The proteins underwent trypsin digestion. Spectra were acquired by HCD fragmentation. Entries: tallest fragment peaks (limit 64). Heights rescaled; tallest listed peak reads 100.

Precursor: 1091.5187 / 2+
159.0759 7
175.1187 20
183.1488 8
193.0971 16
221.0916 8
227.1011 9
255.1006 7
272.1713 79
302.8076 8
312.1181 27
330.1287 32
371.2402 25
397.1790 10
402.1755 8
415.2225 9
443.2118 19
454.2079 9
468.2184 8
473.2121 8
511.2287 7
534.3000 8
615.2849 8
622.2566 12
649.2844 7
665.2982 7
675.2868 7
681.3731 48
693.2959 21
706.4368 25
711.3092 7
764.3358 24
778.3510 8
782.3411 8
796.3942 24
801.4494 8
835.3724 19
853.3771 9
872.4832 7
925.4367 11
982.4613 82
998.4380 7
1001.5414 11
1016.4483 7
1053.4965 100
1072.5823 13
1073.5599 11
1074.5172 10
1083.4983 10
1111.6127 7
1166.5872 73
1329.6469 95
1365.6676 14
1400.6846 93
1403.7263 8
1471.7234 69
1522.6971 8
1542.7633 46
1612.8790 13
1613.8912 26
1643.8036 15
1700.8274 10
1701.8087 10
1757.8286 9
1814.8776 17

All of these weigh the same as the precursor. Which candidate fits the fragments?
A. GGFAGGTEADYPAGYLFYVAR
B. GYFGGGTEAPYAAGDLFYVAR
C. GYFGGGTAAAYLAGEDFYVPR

Answer: C
In terms of matched b and y ions, the counts are 2 for A, 7 for B and 23 for C.

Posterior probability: 99%
Peaks accounted for: 159.0759 internal GT | 175.1187 y1 | 193.0971 a2 | 221.0916 b2 | 272.1713 y2 | 371.2402 y3 | 534.3000 y4 | 622.2566 b7-H2O | 681.3731 y5 | 693.2959 b8-H2O | 711.3092 b8 | 764.3358 b9-H2O | 782.3411 b9 | 796.3942 y6 | 835.3724 b10-H2O | 853.3771 b10 | 925.4367 y7 | 982.4613 y8 | 998.4380 b11-H2O | 1016.4483 b11 | 1053.4965 y9 | 1166.5872 y10 | 1329.6469 y11 | 1400.6846 y12 | 1471.7234 y13 | 1542.7633 y14 | 1643.8036 y15 | 1700.8274 y16 | 1757.8286 y17 | 1814.8776 y18